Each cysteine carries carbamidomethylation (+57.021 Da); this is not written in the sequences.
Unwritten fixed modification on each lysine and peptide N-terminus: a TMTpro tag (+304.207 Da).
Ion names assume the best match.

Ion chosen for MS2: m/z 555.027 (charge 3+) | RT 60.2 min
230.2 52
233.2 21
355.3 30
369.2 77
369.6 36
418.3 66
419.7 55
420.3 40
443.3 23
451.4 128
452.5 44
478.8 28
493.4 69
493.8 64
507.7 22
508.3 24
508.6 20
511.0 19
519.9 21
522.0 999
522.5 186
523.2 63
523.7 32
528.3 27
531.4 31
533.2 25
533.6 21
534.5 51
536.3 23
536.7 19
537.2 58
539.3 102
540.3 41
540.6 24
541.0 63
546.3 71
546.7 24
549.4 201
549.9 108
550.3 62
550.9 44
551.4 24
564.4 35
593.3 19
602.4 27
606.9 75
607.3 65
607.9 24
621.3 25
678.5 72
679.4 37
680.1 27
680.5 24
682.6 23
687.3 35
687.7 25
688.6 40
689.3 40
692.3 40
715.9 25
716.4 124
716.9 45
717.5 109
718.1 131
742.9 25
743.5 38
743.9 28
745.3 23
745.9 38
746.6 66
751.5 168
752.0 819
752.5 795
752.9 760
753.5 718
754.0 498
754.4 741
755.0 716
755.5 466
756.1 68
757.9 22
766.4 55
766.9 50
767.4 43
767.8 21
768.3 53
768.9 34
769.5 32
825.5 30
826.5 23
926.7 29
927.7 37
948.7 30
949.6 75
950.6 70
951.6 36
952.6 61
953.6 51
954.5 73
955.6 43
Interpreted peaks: 451.4 y1, 522.5 y2, 549.4 prec-H2O(3+)
Peptide candidates:
* FKAVSAK (strong, 90%)
Elemental formula: C59[13C]21H134N12[15N]6O18
Share of listed intensity explained: 5%
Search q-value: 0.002
Taxon: Homo sapiens

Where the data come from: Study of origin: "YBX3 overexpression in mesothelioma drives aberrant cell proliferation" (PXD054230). Organism of origin: Homo sapiens. Conditions of this sample: material: cultured cells; mixed conditions: mesothelioma patient-derived cell lines 7T, 8T, 13T and healthy primary control cells. Enzyme: trypsin. Instrument: Orbitrap Fusion Lumos, CID. MS2 resolution: low (0.5 m/z tolerance).